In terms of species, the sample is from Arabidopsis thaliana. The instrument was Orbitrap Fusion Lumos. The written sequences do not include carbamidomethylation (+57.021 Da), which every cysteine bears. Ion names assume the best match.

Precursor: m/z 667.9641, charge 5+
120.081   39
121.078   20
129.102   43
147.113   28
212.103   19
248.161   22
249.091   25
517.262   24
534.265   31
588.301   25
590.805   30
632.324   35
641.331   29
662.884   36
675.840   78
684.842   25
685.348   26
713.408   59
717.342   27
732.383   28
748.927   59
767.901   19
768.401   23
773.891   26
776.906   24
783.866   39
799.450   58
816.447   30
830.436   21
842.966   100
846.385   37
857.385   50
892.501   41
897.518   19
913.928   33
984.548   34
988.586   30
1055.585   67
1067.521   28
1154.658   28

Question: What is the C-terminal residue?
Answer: K, lysine.

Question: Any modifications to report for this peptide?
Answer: Yes, this peptide carries oxidation on M2.

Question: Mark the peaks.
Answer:
129.102 → y1-H2O
147.113 → y1
249.091 → b2
534.265 → b10^2
590.805 → b11^2
632.324 → b12-H2O^2
641.331 → b12^2
662.884 → y13^2
675.840 → b13-H2O^2
684.842 → b13^2
685.348 → b13^2 isotope
713.408 → y14^2
732.383 → b14-H2O^2
748.927 → y15^2
767.901 → b15-H2O^2
768.401 → b15-H2O^2 isotope
776.906 → b15^2
799.450 → y16^2
842.966 → y17^2
892.501 → y18^2
897.518 → y8
984.548 → y9
1055.585 → y10
1067.521 → b10
1154.658 → y11

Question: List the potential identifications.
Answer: TM(+15.99)TLPAHEGLITSLAVSTATGLVASASHDKLVK, 99%

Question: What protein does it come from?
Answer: Transcriptional corepressor LEUNIG (LUG, Q9FUY2), residues 896 to 928.

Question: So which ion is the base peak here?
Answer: m/z 842.966 represents y17^2, namely the last 17 residues (STATGLVASASHDKLVK), charge 2+.